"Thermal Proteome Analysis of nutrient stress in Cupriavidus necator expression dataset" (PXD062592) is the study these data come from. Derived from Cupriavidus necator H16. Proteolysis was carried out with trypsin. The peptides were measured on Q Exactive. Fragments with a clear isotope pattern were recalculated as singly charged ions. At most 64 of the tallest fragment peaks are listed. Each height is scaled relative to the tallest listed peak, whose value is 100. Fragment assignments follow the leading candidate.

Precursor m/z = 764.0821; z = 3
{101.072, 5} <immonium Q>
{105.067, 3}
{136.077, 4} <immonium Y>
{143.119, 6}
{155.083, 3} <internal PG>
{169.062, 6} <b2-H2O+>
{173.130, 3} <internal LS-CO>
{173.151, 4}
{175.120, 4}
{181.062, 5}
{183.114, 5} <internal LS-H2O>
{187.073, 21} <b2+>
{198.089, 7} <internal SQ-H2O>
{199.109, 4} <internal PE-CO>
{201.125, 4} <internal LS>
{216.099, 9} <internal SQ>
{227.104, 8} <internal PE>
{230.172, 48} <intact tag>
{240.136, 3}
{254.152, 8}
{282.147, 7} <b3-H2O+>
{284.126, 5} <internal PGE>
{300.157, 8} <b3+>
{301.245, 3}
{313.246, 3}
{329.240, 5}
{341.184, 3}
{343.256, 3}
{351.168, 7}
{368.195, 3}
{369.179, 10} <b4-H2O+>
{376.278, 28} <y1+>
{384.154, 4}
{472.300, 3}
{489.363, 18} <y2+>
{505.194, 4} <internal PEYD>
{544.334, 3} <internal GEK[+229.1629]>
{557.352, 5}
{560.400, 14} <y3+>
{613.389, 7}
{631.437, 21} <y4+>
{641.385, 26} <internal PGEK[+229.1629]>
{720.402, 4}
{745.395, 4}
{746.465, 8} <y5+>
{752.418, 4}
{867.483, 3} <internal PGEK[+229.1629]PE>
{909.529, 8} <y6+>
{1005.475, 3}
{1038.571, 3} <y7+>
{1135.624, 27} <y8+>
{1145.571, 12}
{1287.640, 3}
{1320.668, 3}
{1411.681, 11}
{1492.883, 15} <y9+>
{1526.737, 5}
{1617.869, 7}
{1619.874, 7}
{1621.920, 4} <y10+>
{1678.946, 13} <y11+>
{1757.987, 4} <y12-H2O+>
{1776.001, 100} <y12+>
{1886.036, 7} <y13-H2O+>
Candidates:
- EGLSQPGEK[+229.1629]PEYDAALK[+229.1629] (high)
Formula: C96[13C]8H166N22[15N]2O33
Calculated mass: 2289.2258 Da
Precursor error: -0.6 ppm
Explained intensity: 76%
Cleavages seen: 14 of 16
Protein: Cell division coordinator CpoB (cpoB, Q0K7W7)
Location: 124-140
Residues the ladder does not order: E1-G2, S4-Q5